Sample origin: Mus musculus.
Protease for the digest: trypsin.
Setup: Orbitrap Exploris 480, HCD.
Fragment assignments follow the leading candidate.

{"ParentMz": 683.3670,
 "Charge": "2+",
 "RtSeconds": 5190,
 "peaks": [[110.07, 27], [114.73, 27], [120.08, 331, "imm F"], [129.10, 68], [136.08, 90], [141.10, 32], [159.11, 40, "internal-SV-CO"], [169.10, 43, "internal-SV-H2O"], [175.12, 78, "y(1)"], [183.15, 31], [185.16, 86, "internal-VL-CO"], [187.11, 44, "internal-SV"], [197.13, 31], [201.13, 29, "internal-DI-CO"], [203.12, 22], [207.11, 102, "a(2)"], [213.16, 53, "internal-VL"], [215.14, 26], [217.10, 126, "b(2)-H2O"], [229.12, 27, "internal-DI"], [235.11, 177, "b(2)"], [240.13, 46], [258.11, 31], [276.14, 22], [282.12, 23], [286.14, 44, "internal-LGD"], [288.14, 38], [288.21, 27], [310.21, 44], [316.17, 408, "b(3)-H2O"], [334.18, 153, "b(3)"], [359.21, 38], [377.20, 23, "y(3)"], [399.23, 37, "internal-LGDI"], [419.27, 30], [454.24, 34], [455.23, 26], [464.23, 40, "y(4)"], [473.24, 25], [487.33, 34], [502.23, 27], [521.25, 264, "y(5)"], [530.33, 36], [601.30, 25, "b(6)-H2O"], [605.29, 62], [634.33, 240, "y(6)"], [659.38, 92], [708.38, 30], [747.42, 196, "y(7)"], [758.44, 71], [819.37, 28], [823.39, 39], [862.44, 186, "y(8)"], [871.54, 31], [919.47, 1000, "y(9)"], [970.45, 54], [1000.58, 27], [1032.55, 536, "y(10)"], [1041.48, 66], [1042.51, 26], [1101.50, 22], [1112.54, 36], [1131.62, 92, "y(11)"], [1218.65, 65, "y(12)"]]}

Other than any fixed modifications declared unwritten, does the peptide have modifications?
Negative.

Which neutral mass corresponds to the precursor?
1364.719 Da. Working: subtract the proton mass 1.00728 from the m/z, then multiply by 2.

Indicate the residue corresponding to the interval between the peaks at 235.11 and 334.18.
Gap 99.07: valine (V), residue mass 99.07.

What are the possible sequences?
1) FSVLGDILGSAMR 0.99